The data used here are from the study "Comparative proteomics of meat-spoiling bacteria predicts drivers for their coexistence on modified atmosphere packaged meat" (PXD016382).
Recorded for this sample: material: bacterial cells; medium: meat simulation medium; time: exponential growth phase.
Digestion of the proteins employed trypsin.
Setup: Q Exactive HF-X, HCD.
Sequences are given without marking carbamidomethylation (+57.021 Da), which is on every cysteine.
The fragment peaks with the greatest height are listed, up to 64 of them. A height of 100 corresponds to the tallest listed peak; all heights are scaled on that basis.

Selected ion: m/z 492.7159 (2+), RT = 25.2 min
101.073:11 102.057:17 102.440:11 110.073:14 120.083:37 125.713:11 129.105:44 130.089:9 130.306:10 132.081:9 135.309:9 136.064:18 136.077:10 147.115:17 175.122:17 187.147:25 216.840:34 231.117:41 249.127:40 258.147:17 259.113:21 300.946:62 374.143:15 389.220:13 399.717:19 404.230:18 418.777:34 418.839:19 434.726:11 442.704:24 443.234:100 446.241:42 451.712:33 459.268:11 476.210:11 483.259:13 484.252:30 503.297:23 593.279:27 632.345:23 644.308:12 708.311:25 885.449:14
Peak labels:
m/z 147.115: y1
m/z 389.220: y3
m/z 446.241: y4
m/z 593.279: y5
m/z 708.311: y6
m/z 129.105: y1-H2O
m/z 130.089: y1-NH3
m/z 258.147: y2-NH3
m/z 644.308: y6-CH4SO
m/z 259.113: b2-H2O
m/z 374.143: b3-H2O
m/z 102.057: a1
m/z 249.127: a2
m/z 101.073: imm(Q)
m/z 120.083: imm(F)
Top hit: EFDM(ox)GNQK
Confidence in the match: 0.99
Mods: oxidation on M4 | Elemental formula: C40H61N11O16S | Monoisotopic mass: 983.4018 Da | Intensity explained: 35% | Backbone bonds with an ion: 5 of 7 | Precursor neutral mass: 983.417 Da | Order not fixed by the main ion series: E1-F2, N6-Q7